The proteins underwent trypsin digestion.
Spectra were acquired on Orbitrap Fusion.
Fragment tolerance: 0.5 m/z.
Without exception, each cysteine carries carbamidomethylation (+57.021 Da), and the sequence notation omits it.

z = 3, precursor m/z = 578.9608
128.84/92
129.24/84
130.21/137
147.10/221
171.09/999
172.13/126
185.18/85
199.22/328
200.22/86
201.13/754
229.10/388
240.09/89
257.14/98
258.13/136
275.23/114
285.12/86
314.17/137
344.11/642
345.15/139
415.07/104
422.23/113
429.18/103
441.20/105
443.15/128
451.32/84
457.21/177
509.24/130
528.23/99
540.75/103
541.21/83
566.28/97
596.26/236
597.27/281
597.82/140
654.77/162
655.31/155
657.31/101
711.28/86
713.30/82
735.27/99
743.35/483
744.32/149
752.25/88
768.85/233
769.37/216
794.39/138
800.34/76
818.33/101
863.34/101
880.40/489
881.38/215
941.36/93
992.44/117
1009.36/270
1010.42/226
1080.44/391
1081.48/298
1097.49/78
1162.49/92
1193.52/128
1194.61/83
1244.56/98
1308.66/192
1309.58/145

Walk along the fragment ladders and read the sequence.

The precursor appears at m/z 578.9608 with charge 3+; its neutral mass is 1733.861 Da.

Starting from water plus a proton (19.018), the y series reads from the C-terminus:
y1 147.10: +128.08 = K/Q
y2 275.23: +128.13 = K/Q
y3 422.23: +147.00 = F
y4 509.24: +87.01 = S
y5 596.26: +87.02 = S
y6 743.35: +147.09 = F
y7 880.40: +137.05 = H
y8 1009.36: +128.96 = E
y9 1080.44: +71.08 = A
y10 1193.52: +113.08 = L/I
y11 1308.66: +115.14 = D
Delta mass, final y ion to intact peptide (MH+): 426.21 = residues not identified by this step

b series, N-terminal end first, starting from the mass of a proton (1.007):
b2 199.22: +198.21 = a gap, perhaps P + T, or V + V
b3 314.17: +114.95 = D
b? 655.31: +341.14 = residues not identified by this step
b? 992.44: +337.13 = residues not identified by this step

From b 314.17, y 1308.66 and the neutral mass: 113.05 = L/I

From these steps alone: <gap 198.21>DLDLAEHFSSF(K/Q)(K/Q). Read L as L or I.

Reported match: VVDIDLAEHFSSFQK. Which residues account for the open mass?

VV weighs 198.137, for the gap of 198.21.
Total: 1733.862 Da calculated, 1733.861 Da from the precursor.

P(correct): 0.99
Annotated peaks: y1 = 147.10; a2 = 171.09; b2 = 199.22; y2-18 = 257.14; y2-17 = 258.13; y2 = 275.23; b3 = 314.17; y3 = 422.23; y7^2+ = 441.20; y4 = 509.24; y9^2+ = 540.75; y5 = 596.26; y10^2+ = 597.27; y11^2+ = 654.77; b6 = 655.31; b12^2+ = 657.31; y12^2+ = 711.28; y6 = 743.35; y6 isotope = 744.32; y13^2+ = 768.85; y14^2+ = 818.33; y7-17 = 863.34; y7 = 880.40; y7 isotope = 881.38; b9 = 992.44; y8 = 1009.36; y9 = 1080.44; y9 isotope = 1081.48; y10 = 1193.52; y10 isotope = 1194.61; y11 = 1308.66; y11 isotope = 1309.58